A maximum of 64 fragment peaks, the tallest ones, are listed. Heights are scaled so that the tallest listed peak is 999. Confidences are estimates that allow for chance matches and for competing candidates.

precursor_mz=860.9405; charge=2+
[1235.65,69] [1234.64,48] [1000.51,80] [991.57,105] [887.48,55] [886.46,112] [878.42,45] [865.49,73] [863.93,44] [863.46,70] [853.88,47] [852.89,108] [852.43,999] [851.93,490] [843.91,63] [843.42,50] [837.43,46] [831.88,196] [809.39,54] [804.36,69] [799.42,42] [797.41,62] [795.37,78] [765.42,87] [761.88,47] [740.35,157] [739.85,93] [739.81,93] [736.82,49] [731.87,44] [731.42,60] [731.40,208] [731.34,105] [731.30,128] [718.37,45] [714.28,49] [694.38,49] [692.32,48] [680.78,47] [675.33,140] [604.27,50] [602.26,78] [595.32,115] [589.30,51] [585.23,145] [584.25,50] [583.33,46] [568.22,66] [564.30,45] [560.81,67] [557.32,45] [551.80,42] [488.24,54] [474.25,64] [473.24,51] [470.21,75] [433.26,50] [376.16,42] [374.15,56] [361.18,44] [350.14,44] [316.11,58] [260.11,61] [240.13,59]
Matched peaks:
595.32	y5
694.38	y6 +V
765.42	y7 +A
1234.64	y11
731.40	y13^2 +NL
260.11	b2 +QM
374.15	b3 +N
602.26	b5 +LD
731.30	b6 +E
551.80	y10-NH3^2
470.21	b4-NH3
584.25	b5-H2O
585.23	b5-NH3
714.28	b6-NH3
851.93	parent-H2O^2
852.43	parent-NH3^2
1235.65	y11 isotope
Candidate sequences:
1. QMNLDEKPAVYSVAR: 0.99
Mods: none | Molecular formula: C74H121N21O24S | Precursor error: +2.9 ppm | Backbone bonds with an ion: 8 of 14 | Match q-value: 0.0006

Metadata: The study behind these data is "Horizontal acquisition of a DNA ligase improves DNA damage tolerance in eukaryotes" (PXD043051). The sample is from Adineta vaga. Sample details: material: whole animal soluble protein extract. Protease for the digest: trypsin. The instrument in this experiment was timsTOF Pro.